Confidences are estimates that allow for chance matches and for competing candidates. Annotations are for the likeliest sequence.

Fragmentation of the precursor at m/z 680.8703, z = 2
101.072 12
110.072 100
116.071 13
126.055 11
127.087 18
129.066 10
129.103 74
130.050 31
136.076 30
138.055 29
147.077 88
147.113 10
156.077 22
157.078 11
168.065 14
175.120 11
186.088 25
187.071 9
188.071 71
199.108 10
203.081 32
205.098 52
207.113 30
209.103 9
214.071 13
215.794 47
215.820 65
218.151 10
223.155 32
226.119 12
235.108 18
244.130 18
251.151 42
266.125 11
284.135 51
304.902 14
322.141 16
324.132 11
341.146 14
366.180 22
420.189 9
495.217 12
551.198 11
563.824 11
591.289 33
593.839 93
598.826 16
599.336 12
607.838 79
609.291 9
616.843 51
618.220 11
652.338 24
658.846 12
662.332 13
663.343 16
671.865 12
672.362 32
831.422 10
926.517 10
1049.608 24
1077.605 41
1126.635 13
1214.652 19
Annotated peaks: 147.08 -> y1, 284.14 -> y2, 926.52 -> y8, 1126.64 -> y10, 563.82 -> y10++, 235.11 -> b2, 322.14 -> b3, 1077.61 -> b10, 1214.65 -> b11, 607.84 -> b11++, 129.07 -> y1-H2O, 130.05 -> y1-NH3, 266.13 -> y2-H2O, 598.83 -> b11-H2O++, 207.11 -> a2, 1049.61 -> a10, 671.87 -> precursor-H2O++, 672.36 -> precursor-NH3++, 101.07 -> imm Q, 110.07 -> imm H, 136.08 -> imm Y
Potential peptides:
#1 AYSLKRVSTAHQ, 90%
Elemental formula: C59H97N19O18; Calculated mass: 1359.7259 Da; Precursor error: +0.1 ppm; Cleavages seen: 5 of 11; Protein match: glycogenin glucosyltransferase (HERILL_LOCUS528, A0A7R8YP94); Taxon: Hermetia illucens; Observed mass: 1359.726 Da

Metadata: The sample was obtained from Hermetia illucens. Experimental condition: material: whole larvae; time: fifth-instar larvae, 24 h after challenge; treatment: untreated control; extract: 8 M urea lysate, ultrafiltration filtrate (peptides). Sample preparation did not include digestion with a protease. Instrument: Q Exactive HF-X (fragmentation by HCD).